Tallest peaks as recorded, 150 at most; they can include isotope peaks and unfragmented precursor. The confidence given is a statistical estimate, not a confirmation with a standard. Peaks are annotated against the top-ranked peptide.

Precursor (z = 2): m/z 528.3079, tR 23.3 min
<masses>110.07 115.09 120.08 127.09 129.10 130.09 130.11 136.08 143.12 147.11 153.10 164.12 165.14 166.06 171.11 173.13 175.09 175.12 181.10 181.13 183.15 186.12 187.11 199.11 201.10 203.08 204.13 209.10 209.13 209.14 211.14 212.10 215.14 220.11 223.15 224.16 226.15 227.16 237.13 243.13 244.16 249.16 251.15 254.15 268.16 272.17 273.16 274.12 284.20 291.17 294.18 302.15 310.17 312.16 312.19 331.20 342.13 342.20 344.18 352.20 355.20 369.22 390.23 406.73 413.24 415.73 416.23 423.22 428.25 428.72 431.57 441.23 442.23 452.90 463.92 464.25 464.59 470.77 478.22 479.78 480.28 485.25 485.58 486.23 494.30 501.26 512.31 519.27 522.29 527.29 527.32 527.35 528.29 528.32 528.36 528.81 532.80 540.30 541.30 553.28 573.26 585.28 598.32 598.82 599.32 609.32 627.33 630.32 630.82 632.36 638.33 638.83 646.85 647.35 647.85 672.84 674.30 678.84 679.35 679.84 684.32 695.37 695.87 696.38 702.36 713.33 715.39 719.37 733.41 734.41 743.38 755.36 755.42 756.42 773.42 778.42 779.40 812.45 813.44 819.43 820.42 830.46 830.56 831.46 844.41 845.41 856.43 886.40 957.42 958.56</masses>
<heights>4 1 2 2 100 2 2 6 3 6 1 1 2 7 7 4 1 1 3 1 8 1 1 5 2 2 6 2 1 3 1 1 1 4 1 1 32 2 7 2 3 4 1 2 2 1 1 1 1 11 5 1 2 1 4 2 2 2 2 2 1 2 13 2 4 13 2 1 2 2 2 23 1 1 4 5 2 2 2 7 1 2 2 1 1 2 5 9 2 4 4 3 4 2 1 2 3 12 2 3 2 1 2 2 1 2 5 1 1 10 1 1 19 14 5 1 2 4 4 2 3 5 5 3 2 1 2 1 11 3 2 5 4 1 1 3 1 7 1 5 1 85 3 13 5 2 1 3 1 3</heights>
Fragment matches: 147.11: y1, 204.13: y2, 291.17: y3, 390.23: y4, 519.27: y5, 632.36: y6, 733.41: y7, 830.46: y8, 415.73: y8++, 958.56: y9, 479.78: y9++, 226.15: b2, 129.10: y1-H2O, 130.09: y1-NH3, 186.12: y2-H2O, 187.11: y2-NH3, 273.16: y3-H2O, 501.26: y5-H2O, 715.39: y7-H2O, 812.45: y8-H2O, 406.73: y8-H2O++, 470.77: y9-H2O++, 209.13: b2-NH3, 294.18: int. PTI-H2O, 312.19: int. PTI, 342.20: int. IEV, 344.18: int. TIE, 441.23: int. PTIE, 540.30: int. PTIEV, 627.33: int. PTIEVS, 130.11: y1-H2O isotope, 227.16: b2 isotope, 416.23: y8++ isotope, 442.23: int. PTIE isotope, 480.28: y9++ isotope, 734.41: y7 isotope, 831.46: y8 isotope
Call: PKPTIEVSGK (very strong)
PTMs: none
Error: -1.0 ppm
Matched intensity: 57%
Organism: Homo sapiens
Measured neutral mass: 1054.601 Da
Residues the ladder does not order: none

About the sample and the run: Species: Homo sapiens. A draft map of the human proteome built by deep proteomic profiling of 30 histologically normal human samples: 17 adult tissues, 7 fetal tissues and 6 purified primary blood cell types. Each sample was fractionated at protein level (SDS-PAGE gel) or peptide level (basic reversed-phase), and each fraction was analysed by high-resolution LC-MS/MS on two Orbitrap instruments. The sample: clinical group: histologically normal; time: adult; material: retina; extract: basic reversed-phase peptide fractionation; method: basic reversed-phase fractionation, LTQ Orbitrap Elite; fraction: 07. Peptide fragmentation: HCD.